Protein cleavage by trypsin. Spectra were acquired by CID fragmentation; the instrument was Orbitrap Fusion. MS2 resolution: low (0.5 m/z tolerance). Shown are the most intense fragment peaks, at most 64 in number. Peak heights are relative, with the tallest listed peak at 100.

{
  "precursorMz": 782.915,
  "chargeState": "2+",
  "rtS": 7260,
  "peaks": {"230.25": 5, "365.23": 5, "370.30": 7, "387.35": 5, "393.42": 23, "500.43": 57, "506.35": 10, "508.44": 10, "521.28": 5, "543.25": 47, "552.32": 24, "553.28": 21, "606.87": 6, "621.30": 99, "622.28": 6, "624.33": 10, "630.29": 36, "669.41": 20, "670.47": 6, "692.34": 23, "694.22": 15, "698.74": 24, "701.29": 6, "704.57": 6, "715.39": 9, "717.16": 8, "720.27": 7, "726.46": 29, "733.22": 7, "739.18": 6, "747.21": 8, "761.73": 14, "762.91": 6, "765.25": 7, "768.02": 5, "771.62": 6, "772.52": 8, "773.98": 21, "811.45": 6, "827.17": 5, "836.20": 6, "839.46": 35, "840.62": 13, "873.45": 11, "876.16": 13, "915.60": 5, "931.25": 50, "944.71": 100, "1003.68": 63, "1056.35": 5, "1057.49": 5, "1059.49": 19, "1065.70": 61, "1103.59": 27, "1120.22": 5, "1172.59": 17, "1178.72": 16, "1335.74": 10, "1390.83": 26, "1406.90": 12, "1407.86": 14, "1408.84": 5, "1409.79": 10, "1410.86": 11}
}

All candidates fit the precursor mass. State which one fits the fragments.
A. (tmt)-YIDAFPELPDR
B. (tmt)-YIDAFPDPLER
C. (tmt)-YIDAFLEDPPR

Choose A, (tmt)-YIDAFPELPDR. b and y ion matches: 15 for A, 11 for B and 11 for C.

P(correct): 99%
Matched peaks: 365.23 a1 | 370.30 y3-NH3 | 387.35 y3 | 393.42 b1 | 500.43 y4 | 506.35 b2 | 621.30 b3 | 622.28 b3 iso1 | 692.34 b4 | 726.46 y6 | 773.98 prec-H2O++ | 811.45 a5 | 839.46 b5 | 840.62 b5 iso1 | 873.45 y7 | 944.71 y8 | 1059.49 y9 | 1065.70 b7 | 1172.59 y10 | 1178.72 b8 | 1390.83 b10